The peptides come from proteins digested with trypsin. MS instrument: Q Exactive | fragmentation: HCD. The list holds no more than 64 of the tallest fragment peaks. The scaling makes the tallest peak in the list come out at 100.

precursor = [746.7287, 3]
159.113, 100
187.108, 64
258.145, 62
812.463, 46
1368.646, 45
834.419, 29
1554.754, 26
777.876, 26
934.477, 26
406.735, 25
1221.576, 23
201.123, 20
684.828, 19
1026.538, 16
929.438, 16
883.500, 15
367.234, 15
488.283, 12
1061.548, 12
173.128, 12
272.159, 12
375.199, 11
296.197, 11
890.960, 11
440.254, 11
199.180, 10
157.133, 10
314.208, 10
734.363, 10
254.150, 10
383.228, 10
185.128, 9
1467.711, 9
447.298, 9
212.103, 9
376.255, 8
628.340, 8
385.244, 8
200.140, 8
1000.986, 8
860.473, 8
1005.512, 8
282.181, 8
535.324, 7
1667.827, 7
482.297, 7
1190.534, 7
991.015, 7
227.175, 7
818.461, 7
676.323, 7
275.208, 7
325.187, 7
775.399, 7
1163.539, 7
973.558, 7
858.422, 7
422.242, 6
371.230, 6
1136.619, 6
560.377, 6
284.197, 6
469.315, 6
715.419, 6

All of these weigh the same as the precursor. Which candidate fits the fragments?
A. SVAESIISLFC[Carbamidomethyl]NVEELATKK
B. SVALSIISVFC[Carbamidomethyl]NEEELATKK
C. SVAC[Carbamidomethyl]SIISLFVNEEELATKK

Answer: B, SVALSIISVFC[Carbamidomethyl]NEEELATKK. The b and y ion matches total 9 for A, 22 for B and 10 for C.

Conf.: 0.99
Assignments: 275.21 [y2] | 376.26 [y3] | 447.30 [y4] | 560.38 [y5] | 818.46 [y7] | 1061.55 [y9] | 1221.58 [y10] | 1368.65 [y11] | 684.83 [y11(2+)] | 1467.71 [y12] | 734.36 [y12(2+)] | 1554.75 [y13] | 777.88 [y13(2+)] | 1667.83 [y14] | 834.42 [y14(2+)] | 890.96 [y15(2+)] | 934.48 [y16(2+)] | 991.02 [y17(2+)] | 1026.54 [y18(2+)] | 187.11 [b2] | 258.15 [b3] | 371.23 [b4] | 440.25 [b5-H2O] | 159.11 [a2] | 157.13 [int AL-CO] | 173.13 [int LS-CO] | 185.13 [int AL] | 199.18 [int II-CO] | 201.12 [int LS] | 227.18 [int II] | 254.15 [int ALS-H2O] | 272.16 [int ALS] | 284.20 [int VAL] | 296.20 [int LSI-H2O] | 314.21 [int LSI] | 385.24 [int ALSI]